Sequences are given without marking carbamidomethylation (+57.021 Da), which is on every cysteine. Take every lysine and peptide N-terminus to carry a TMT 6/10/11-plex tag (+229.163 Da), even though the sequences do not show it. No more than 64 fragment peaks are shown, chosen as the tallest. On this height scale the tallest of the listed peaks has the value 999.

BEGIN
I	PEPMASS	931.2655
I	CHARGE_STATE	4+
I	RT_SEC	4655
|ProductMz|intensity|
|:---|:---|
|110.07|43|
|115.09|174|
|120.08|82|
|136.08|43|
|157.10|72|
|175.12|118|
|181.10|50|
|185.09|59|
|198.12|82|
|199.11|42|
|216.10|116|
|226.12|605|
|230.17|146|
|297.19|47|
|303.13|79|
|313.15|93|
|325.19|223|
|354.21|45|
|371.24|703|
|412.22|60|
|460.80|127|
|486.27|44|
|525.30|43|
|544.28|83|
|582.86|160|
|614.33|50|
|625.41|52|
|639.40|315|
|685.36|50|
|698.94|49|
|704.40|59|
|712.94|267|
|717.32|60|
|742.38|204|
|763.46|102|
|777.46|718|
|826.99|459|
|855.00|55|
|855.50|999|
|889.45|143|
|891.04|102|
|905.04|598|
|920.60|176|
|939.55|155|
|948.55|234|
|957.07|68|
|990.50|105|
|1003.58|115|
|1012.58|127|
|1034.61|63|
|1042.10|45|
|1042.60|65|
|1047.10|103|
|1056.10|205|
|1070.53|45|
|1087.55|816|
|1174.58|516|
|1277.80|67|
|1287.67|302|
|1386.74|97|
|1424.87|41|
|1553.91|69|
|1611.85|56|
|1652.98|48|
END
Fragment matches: 175.12 is y(1)+, 371.24 is y(3)+, 486.27 is y(4)+, 614.33 is y(5)+, 685.36 is y(6)+, 742.38 is y(7)+, 889.45 is y(8)+, 990.50 is y(9)+, 1087.55 is y(10)+, 544.28 is y(10)++, 1174.58 is y(11)+, 1287.67 is y(12)+, 1386.74 is y(13)+, 1611.85 is y(15)+, 920.60 is b(4)+, 460.80 is b(4)++, 582.86 is b(6)++, 1277.80 is b(7)+, 639.40 is b(7)++, 1424.87 is b(8)+, 712.94 is b(8)++, 1553.91 is b(9)+, 777.46 is b(9)++, 1652.98 is b(10)+, 826.99 is b(10)++, 855.50 is b(11)++, 905.04 is b(12)++, 948.55 is b(13)++, 1012.58 is b(14)++, 1056.10 is b(15)++, 354.21 is y(3)-NH3+, 1070.53 is y(10)-NH3+, 939.55 is b(13)-H2O++, 1003.58 is b(14)-H2O++, 1047.10 is b(15)-H2O++, 157.10 is VG internal, 181.10 is PT-H2O internal, 185.09 is SP internal, 198.12 is PQ-CO internal, 199.11 is PT internal, 216.10 is SQ internal, 226.12 is PQ internal, 303.13 is SQS internal, 313.15 is QSP internal, 325.19 is PQV internal, 412.22 is SPQV internal, 525.30 is PQVLS internal, 120.08 is imm. F, 230.17 is intact tag
What it could be:
1. SVFKPFIFEVGVSQSPQVLSPTFGAQDPVR | 99%
Molecular formula: C168[13C]8H271N39[15N]2O47
Precursor error: +1.2 ppm
Backbone bonds with an ion: 23 of 29
Source protein: Secernin-2 (Scrn2, Q8VCA8)
Position in protein: 314-343
Taxon: Mus musculus

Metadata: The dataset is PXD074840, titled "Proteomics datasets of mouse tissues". The sample material stems from Mus musculus. The sample: strain: C57BL/6N; sex: male and female mixed in TMT set. For digestion, trypsin was used. The instrument in this experiment was Orbitrap Exploris 240; ions were fragmented by HCD.